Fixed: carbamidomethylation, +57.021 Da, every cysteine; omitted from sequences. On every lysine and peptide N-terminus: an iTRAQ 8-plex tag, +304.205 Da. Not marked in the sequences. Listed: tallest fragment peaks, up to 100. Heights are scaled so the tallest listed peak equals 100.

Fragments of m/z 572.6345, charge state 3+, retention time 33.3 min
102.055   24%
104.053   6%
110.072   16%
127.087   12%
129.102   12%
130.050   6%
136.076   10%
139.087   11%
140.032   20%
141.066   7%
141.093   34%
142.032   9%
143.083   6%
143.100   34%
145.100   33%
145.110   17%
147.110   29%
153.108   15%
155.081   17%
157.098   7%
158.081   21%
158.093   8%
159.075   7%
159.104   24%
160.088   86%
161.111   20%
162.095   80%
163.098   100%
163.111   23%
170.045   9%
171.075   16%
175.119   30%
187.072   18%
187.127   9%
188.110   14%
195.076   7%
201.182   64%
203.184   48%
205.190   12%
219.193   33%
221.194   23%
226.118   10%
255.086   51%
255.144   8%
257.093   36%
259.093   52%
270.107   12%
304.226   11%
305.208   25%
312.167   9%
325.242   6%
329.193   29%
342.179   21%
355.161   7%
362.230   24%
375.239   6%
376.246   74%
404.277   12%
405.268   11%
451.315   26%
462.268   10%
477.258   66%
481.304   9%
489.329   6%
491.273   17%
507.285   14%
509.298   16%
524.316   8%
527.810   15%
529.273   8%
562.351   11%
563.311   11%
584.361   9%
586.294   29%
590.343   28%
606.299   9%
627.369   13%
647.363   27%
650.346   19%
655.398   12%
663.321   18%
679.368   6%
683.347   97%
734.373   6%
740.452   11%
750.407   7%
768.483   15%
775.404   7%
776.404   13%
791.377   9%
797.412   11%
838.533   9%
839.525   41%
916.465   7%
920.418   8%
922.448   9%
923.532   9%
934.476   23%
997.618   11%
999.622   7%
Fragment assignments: 102.055 immonium E; 158.093 y1-NH3; 175.119 y1; 226.118 int(PGA); 255.144 y2-NH3; 312.167 y3-NH3; 329.193 y3; 342.179 y7 2+; 355.161 int(PGAE); 362.230 b1; 477.258 b2; 529.273 y5; 562.351 a3; 586.294 y6; 590.343 b3; 647.363 b4; 683.347 y7; 776.404 b5; 916.465 b7-H2O; 934.476 b7
Putative peptide: GDIGETGVPGAEGPR (99%)
Modifications: only the fixed ones | Elemental formula: C65[13C]7H118N21[15N]O26 | Precursor mass error: +1.4 ppm | Backbone bonds with an ion: 11 of 14 | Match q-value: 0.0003 | Protein match: Adiponectin (ADIPOQ, Q15848) | Protein's organism: Homo sapiens | Observed mass: 1714.882 Da | Residues the ladder does not order: T6-G7, A11-E12, G13-P14

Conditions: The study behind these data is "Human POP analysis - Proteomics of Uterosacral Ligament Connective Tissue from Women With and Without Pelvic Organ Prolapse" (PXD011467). Taxon: Homo sapiens. Conditions of this sample: material: uterosacral ligament connective tissue. The proteins underwent trypsin digestion. The peptides were measured on Q Exactive.